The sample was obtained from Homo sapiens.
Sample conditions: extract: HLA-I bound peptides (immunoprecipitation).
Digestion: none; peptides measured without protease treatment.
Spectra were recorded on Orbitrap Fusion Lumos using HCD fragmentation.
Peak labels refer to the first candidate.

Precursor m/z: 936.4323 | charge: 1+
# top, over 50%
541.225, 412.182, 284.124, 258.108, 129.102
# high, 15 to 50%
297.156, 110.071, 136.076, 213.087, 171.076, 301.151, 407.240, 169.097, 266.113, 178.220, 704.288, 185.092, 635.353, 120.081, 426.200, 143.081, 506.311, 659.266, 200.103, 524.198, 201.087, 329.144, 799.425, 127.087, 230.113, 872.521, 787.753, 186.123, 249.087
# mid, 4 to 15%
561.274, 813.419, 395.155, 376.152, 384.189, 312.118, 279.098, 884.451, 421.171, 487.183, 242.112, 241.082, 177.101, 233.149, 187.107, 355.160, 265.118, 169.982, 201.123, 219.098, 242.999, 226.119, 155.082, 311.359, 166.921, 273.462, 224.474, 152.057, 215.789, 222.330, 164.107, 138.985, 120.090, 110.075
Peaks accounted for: 233.149 [y2] | 213.087 [b2] | 284.124 [b3] | 412.182 [b4] | 541.225 [b5] | 704.288 [b6] | 395.155 [b4-NH3] | 524.198 [b5-NH3] | 185.092 [a2] | 384.189 [a4] | 297.156 [internal-PAQ] | 329.144 [internal-AQE] | 421.171 [internal-QEY] | 426.200 [internal-PAQE] | 136.076 [imm Y]
Interpretation: DPAQEYTL (0.99)
Monoisotopic mass: 935.4236 Da
Matched intensity: 37%
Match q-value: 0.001
Protein: UDP-glucose:glycoprotein glucosyltransferase 2 (UGGT2, Q9NYU1)
Protein positions: 490-497
Species: Homo sapiens
Neutral mass: 935.425 Da
Order taken from the database: D1-P2, T7-L8